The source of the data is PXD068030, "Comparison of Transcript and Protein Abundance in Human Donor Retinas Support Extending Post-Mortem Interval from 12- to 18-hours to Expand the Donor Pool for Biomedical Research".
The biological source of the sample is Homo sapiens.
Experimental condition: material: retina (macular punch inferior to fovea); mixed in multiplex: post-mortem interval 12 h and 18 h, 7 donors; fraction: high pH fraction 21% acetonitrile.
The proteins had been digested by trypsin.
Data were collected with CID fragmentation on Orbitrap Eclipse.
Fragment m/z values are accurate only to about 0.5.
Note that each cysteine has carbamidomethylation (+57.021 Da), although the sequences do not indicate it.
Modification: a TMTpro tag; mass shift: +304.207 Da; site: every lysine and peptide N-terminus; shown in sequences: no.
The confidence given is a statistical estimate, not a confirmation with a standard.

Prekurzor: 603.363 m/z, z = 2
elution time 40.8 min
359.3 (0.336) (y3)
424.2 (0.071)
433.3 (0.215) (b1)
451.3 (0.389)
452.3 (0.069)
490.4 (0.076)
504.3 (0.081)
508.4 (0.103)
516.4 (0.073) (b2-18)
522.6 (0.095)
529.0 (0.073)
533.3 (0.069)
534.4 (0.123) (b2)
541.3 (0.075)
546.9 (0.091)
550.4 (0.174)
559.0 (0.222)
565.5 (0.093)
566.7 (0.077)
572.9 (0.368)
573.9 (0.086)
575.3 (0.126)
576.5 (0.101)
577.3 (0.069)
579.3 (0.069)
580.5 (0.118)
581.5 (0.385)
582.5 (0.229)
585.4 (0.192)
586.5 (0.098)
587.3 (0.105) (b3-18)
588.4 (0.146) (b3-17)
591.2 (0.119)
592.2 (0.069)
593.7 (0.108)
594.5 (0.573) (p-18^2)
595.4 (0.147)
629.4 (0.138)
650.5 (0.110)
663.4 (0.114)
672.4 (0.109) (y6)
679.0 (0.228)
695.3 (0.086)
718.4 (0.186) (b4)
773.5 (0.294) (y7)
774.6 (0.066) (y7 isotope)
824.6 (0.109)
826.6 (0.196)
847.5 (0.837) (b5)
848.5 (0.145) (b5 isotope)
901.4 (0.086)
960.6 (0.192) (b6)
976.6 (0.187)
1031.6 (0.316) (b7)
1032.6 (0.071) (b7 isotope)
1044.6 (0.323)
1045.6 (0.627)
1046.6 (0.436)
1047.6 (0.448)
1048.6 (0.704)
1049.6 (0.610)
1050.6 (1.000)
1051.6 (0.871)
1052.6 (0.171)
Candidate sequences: {"QTALELAR": "confident"}
Calculated monoisotopic mass: 1204.7100 Da
Cleavages seen: 6 of 7
From protein: Retinol dehydrogenase 13 (RDH13, Q8NBN7)
Species: Homo sapiens
Precursor neutral mass: 1204.711 Da
Order taken from the database: A3-L4